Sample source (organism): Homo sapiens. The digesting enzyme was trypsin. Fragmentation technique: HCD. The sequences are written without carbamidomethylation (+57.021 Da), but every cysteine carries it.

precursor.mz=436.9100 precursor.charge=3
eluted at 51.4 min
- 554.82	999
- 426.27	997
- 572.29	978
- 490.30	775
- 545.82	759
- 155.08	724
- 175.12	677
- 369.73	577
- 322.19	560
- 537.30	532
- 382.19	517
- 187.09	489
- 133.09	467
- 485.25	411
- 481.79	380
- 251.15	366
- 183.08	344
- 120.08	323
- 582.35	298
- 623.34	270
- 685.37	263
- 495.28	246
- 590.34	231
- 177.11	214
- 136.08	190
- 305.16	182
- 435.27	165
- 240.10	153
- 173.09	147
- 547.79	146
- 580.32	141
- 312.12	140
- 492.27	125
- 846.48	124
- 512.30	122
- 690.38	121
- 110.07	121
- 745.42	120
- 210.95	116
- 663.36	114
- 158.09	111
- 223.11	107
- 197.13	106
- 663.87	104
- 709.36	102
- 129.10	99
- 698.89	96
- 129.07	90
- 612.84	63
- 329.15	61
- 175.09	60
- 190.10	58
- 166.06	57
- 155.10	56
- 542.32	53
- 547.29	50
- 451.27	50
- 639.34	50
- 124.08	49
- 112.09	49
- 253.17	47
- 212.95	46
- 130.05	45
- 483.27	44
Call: EAEQLRFLFR
Match probability: 0.99
Mods: none
Error: +7.3 ppm
Matched intensity: 48%
Bonds covered: 9 of 9
Organism: Homo sapiens
Precursor neutral mass: 1307.708 Da
Order taken from the database: none
Annotation:
y8^2+	554.82
y6^2+	426.27
y7^2+	490.30
y8-18^2+	545.82
y1	175.12
y5^2+	369.73
y2	322.19
y7-17^2+	481.79
b2-18	183.08
Imm-F	120.08
y4	582.35
y9^2+	590.34
y2-17	305.16
y3	435.27
a2	173.09
b3-18	312.12
y1-17	158.09
b6-18	709.36
internal AEQ	329.15
Imm-R-17	112.09